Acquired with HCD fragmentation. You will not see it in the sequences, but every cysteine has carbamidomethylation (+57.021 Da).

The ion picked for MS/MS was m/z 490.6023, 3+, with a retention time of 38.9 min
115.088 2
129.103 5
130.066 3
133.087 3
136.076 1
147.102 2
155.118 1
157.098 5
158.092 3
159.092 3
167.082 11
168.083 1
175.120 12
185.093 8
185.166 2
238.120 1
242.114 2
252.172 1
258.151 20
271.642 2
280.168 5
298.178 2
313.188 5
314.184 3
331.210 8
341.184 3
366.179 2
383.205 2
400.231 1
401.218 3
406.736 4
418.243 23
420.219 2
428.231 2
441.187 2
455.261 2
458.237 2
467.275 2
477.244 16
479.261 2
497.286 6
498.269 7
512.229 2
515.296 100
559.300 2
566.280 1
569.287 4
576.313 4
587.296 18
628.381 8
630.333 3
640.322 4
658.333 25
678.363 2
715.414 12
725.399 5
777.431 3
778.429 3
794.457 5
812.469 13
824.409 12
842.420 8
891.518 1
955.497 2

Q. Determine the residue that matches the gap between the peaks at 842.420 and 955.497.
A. Delta = 113.077; match: leucine or isoleucine (L/I) (residue mass 113.084).

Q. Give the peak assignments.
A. {"y1 +R": 175.120, "y3 +GV": 331.210, "y4 +S": 418.243, "y5 +P": 515.296, "y5++": 258.151, "y6 +L": 628.381, "y7 +S": 715.414, "y8 +P": 812.469, "y8++": 406.736, "b6": 587.296, "b7 +A": 658.333, "b9 +PS": 842.420, "b10 +L": 955.497, "y1-NH3": 158.092, "y3-NH3": 314.184, "y4-H2O": 400.231, "y4-NH3": 401.218, "y5-H2O": 497.286, "y5-NH3": 498.269, "y8-H2O": 794.457, "b6-H2O": 569.287, "b7-H2O": 640.322, "b9-H2O": 824.409, "a6": 559.300, "GV-CO internal": 129.103, "GV internal": 157.098, "PS-H2O internal": 167.082, "PS internal": 185.093, "PSG internal": 242.114, "PSL-H2O internal": 280.168, "PSL internal": 298.178, "PSGV internal": 341.184, "Imm-W": 159.092}

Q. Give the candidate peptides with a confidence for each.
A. KGGSWAAPSLPSGVR
Est. probability: 0.98

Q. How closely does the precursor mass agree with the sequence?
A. Theoretical m/z 490.6002; mass error +4.4 ppm.

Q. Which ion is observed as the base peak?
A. The identity of the m/z 515.296 peak is y5: the last 5 residues (PSGVR), charge 1+.

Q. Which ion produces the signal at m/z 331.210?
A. The peak at m/z 331.210 belongs to y3, i.e. the last 3 residues (GVR), charge 1+.